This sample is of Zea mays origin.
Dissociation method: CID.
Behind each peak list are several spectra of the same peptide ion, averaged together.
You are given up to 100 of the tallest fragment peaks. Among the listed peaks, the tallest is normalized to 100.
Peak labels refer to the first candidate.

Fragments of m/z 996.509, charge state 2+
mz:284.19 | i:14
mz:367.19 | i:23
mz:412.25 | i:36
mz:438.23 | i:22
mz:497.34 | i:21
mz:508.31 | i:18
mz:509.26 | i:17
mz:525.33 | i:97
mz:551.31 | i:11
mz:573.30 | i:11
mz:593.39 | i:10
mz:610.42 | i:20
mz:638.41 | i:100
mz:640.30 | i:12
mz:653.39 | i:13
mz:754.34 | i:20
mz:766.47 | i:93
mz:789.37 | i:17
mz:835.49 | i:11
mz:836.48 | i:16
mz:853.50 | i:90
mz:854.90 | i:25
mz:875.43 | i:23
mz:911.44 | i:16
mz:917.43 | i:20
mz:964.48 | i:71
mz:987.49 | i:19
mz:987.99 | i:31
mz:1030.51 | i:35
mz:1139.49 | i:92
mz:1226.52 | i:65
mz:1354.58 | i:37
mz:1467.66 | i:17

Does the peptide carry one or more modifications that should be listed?
The answer is yes: carbamidomethylation on C10.

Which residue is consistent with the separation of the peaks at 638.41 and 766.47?
The distance between the peaks is 128.06, which fits the residue mass of glutamine (Q), 128.06.

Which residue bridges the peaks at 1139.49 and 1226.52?
The match is serine (S): gap 87.03, residue mass 87.03.

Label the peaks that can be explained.
m/z 367.19: y3 +GYK
m/z 438.23: y4 +A
m/z 551.31: y5 +L
m/z 1139.49: y10
m/z 1226.52: y11 +S
m/z 1354.58: y12 +Q
m/z 1467.66: y13 +L
m/z 854.90: y15^2 +QL
m/z 911.44: y16^2 +I
m/z 284.19: b3 +GII
m/z 412.25: b4 +Q
m/z 525.33: b5 +L
m/z 638.41: b6 +L
m/z 766.47: b7 +Q
m/z 853.50: b8 +S
m/z 508.31: b5-NH3
m/z 835.49: b8-H2O
m/z 497.34: a5
m/z 610.42: a6
m/z 987.49: precursor-H2O^2
m/z 987.99: precursor-NH3^2

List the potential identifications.
GIIQLLQSPC[+57.0215]SDELAGYK 99%

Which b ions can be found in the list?
b3, b4, b5, b6, b7 and b8.